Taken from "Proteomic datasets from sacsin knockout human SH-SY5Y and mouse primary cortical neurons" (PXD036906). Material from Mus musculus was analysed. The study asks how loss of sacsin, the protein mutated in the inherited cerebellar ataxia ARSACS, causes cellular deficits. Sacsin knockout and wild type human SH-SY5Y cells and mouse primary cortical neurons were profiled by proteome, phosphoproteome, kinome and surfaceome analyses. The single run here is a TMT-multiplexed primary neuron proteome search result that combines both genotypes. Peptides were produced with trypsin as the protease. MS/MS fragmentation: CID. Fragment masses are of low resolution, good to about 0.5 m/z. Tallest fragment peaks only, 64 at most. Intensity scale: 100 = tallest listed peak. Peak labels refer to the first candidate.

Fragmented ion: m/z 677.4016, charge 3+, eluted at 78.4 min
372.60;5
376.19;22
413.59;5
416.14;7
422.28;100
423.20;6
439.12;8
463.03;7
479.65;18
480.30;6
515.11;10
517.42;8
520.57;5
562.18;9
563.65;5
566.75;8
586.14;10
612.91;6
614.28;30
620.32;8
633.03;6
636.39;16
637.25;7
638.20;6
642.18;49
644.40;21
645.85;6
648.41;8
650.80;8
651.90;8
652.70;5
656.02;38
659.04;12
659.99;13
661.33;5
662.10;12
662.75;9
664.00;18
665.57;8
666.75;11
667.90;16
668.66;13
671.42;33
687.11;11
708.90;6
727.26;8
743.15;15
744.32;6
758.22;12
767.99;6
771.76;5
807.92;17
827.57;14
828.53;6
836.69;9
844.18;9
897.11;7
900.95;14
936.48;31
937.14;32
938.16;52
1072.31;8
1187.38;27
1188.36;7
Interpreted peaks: y1 +K(+229.16) 376.19, y5^2+ 422.28, y6^2+ +D 479.65, y9^2+ +TVE 644.40, y10^2+ +E 708.90, y11^2+ +V 758.22, y12^2+ +V 807.92, b2 +(+229.16)-GE 416.14, b3 +V 515.11, b4 +V 614.28, b5 +E 743.15, b6 +T 844.18, b8 +VE 1072.31, b9 +D 1187.38, parent-H2O^3+ 671.42, b9 M+1 1188.36
Peptide: (+229.16)-GEVVETVEDVIVRK(+229.16)
Estimated confidence: confident, 99%
Modified residues: a TMT 6/10/11-plex tag on the N-terminus and a TMT 6/10/11-plex tag on K14
Elemental formula: C84[13C]8H158N20[15N]2O28
Theoretical neutral mass: 2029.1825 Da
Matched intensity: 37%
Cleavages seen: 8 of 13
Protein: Bromodomain-containing protein 8 (Brd8, Q8R3B7)
Position in protein: 86-99